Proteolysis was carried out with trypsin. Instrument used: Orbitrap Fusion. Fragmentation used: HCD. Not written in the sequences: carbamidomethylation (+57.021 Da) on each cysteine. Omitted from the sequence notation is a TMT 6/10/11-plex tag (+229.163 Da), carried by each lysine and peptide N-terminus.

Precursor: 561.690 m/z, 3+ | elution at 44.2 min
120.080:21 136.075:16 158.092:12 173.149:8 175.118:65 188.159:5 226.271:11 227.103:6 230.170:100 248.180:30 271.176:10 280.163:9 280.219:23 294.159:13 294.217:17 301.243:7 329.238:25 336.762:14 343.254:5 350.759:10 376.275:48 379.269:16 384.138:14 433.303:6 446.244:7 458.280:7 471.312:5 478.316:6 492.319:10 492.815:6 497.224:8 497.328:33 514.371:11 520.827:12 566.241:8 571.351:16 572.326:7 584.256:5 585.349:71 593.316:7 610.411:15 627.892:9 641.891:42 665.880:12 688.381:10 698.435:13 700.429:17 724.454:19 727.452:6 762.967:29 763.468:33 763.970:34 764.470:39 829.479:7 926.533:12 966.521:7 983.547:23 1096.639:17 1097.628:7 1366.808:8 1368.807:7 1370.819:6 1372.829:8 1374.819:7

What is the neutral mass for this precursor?
The expression (m/z − 1.00728) × 3 evaluates to 1682.048 Da.

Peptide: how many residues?
Length: 11 residues.

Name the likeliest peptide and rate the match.
KLGPEGELLIR (99%)

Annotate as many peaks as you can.
m/z 158.092: y1-17
m/z 175.118: y1
m/z 230.170: whole tag
m/z 271.176: y2-17
m/z 294.217: b1^2+
m/z 350.759: b2^2+
m/z 379.269: b3^2+
m/z 492.319: b5^2+
m/z 514.371: y4
m/z 520.827: b6^2+
m/z 585.349: b7^2+
m/z 641.891: b8^2+
m/z 698.435: b9^2+
m/z 700.429: y6
m/z 829.479: y7
m/z 926.533: y8
m/z 966.521: y9-17
m/z 983.547: y9
m/z 1096.639: y10

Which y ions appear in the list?
y1, y4, y6, y7, y8, y9 and y10.

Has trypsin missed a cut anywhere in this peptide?
The chain stayed uncut after K1, which makes 1.

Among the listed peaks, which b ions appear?
b1, b2, b3, b5, b6, b7, b8 and b9.